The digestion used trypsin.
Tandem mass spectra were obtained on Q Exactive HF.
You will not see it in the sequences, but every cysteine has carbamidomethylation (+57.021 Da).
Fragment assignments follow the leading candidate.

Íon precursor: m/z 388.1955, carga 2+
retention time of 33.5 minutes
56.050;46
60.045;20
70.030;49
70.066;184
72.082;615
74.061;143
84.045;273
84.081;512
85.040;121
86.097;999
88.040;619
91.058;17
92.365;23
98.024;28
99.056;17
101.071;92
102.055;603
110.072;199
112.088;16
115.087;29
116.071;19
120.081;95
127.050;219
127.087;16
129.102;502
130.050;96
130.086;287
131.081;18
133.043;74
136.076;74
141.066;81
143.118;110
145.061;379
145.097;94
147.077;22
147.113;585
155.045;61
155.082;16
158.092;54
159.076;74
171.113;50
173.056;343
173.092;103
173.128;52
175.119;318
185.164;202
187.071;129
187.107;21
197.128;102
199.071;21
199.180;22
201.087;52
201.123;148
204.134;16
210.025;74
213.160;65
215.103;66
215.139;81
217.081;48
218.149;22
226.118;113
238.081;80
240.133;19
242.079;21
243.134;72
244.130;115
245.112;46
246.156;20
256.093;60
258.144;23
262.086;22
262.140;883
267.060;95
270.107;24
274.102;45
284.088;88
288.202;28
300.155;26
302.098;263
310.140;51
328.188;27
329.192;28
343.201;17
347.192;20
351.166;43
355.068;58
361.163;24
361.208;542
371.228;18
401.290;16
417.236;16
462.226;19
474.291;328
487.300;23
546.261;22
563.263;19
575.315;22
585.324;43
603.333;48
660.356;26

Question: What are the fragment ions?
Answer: y_1 +K at 147.113, y_2 +D at 262.140, y_3 +V at 361.208, y_4 +I at 474.291, y_5 +E at 603.333, y_6 +G at 660.356, b_2 +DG at 173.056, b_3 +E at 302.098, y_1-H2O at 129.102, y_1-NH3 at 130.086, y_2-H2O at 244.130, y_2-NH3 at 245.112, y_3-H2O at 343.201, y_5-H2O at 585.324, b_2-H2O at 155.045, b_3-H2O at 284.088, a_1 at 88.040, a_2 at 145.061, a_3 at 274.102, GE-CO internal at 159.076, IV-CO internal at 185.164, GE internal at 187.071, VD-CO internal at 187.107, IV internal at 213.160, VD internal at 215.103, EI-CO internal at 215.139, EI internal at 243.134, GEI internal at 300.155, IVD internal at 328.188, immonium V at 72.082, immonium E-H2O at 84.045, immonium K-NH3 at 84.081, immonium L/I at 86.097, immonium E at 102.055

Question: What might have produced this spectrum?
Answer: DGEIVDK (99%)

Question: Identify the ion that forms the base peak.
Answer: m/z 86.097, ion immonium L/I, the immonium ion of leucine or isoleucine.

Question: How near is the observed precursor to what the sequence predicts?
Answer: Against the calculated m/z of 388.1953, the error is +0.6 ppm.

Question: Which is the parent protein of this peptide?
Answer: Thioredoxin domain-containing protein (LOC100499871, I1MXZ6), residues 91 to 97.

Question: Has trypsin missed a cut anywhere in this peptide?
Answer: There are none.